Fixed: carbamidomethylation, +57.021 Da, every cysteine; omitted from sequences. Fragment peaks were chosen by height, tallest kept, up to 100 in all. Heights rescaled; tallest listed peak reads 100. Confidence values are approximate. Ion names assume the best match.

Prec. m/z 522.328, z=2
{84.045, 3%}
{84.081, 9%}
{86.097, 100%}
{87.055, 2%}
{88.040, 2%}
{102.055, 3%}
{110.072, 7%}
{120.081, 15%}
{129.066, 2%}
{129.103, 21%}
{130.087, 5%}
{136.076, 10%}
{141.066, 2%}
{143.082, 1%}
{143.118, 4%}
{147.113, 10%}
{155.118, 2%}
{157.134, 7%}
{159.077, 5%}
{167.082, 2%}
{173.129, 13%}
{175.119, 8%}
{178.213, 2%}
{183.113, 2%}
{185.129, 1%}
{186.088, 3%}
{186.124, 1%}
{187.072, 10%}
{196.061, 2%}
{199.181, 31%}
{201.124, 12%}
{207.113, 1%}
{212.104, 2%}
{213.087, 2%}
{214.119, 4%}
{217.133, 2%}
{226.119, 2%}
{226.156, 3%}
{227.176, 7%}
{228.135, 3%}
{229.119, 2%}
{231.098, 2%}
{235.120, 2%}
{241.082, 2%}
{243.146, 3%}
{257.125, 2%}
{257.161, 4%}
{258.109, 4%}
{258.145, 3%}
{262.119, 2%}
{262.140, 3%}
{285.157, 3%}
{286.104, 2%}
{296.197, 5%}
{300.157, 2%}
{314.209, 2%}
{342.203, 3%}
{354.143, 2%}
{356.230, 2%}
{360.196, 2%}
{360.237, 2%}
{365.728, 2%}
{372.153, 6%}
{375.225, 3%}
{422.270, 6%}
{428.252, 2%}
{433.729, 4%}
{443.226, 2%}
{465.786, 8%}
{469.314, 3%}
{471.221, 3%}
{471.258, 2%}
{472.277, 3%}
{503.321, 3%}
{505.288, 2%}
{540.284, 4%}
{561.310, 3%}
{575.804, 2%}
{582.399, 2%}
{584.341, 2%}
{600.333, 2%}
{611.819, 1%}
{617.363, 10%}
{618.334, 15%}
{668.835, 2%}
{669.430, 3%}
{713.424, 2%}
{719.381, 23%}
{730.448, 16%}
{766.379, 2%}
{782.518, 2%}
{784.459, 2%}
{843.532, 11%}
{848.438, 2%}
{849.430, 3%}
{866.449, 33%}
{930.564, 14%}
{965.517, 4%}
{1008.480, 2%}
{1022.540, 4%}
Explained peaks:
m/z 147.11: y1
m/z 375.23: y3
m/z 730.45: y6
m/z 365.73: y6++
m/z 843.53: y7
m/z 422.27: y7++
m/z 930.56: y8
m/z 465.79: y8++
m/z 201.12: b2
m/z 314.21: b3
m/z 428.25: b4
m/z 669.43: b6
m/z 784.46: b7
m/z 129.10: y1-H2O
m/z 130.09: y1-NH3
m/z 713.42: y6-NH3
m/z 183.11: b2-H2O
m/z 296.20: b3-H2O
m/z 173.13: a2
m/z 342.20: internal-IN(+0.98)L
m/z 356.23: internal-LNK
m/z 469.31: internal-LNKI
m/z 471.26: internal-NKIN(+0.98)
m/z 84.08: imm. K-NH3
m/z 86.10: imm. L/I
m/z 87.06: imm. N
What it could be:
  ISLNKIN(+0.98)LK (prob. 95%)
PTMs: deamidation on N7; Elemental formula: C47H86N12O14; Share of listed intensity explained: 44%; Observed mass: 1042.641 Da; Order taken from the database: K5-I6

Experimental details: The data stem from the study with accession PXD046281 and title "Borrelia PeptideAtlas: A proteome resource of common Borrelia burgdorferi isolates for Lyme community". The sample comes from Borreliella burgdorferi. Conditions of this sample: run type: fraction series; strain: B31-5A4; extract: total proteome, high pH reversed-phase fractionation; fraction: fraction 12.